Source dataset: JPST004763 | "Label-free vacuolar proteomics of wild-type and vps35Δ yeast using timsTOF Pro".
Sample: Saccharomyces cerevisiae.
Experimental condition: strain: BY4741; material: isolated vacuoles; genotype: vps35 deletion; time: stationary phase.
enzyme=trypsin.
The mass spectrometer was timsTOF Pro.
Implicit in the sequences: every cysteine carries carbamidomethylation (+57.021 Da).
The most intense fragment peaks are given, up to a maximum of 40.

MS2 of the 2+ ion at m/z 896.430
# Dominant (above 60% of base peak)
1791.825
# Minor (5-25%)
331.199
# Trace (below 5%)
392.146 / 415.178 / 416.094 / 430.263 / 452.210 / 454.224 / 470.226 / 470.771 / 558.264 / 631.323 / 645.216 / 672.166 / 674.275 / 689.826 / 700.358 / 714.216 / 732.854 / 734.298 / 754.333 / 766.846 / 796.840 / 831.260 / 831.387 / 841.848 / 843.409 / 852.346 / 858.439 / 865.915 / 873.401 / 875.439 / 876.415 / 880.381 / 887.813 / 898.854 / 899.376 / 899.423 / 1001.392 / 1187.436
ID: NLGGQSNNSEM[Oxidation]TLVPSK
Chance of being right: 0.60
Other possibilities: anything else, 0.40
Ions assigned:
331.20  y3
430.26  y4